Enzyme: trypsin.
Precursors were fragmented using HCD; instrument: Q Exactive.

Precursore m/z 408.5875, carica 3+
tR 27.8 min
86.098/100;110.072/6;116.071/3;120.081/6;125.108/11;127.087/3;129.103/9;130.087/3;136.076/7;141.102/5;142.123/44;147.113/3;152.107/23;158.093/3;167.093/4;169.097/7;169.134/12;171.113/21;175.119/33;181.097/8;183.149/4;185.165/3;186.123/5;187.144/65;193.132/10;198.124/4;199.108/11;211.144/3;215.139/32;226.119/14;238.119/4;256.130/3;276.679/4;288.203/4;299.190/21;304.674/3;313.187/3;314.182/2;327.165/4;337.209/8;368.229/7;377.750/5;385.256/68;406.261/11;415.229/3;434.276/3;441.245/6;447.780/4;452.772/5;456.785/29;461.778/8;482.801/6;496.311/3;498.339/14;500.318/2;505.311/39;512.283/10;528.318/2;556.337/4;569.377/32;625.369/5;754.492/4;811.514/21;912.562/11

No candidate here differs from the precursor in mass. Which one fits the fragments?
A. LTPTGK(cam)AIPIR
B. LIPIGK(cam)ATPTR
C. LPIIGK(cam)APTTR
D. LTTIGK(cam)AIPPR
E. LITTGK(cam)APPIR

It is A, LTPTGK(cam)AIPIR. The b and y ion matches total 14 for A, 1 for B, 2 for C, 3 for D and 4 for E.

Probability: 90%
Fragment ions:
86.098  imm. L/I
158.093  y1-NH3
171.113  int(TP-CO)
175.119  y1
181.097  int(TP-H2O)
183.149  int(IP-CO)
187.144  a2
193.132  y3²⁺
199.108  int(TP)
211.144  int(IP)
215.139  b2
238.119  int(PTG-H2O)
256.130  int(PTG)
276.679  y5-NH3²⁺
288.203  y2
314.182  int(GK(cam)A)
337.209  y9³⁺
368.229  y3-NH3
377.750  y6²⁺
385.256  y3
406.261  y7²⁺
415.229  int(TGK(cam)A)
441.245  int(PTGK(cam))
447.780  y8-H2O²⁺
456.785  y8²⁺
498.339  y4
505.311  y9²⁺
512.283  int(PTGK(cam)A)
569.377  y5
625.369  int(PTGK(cam)AI)
754.492  y6
811.514  y7
912.562  y8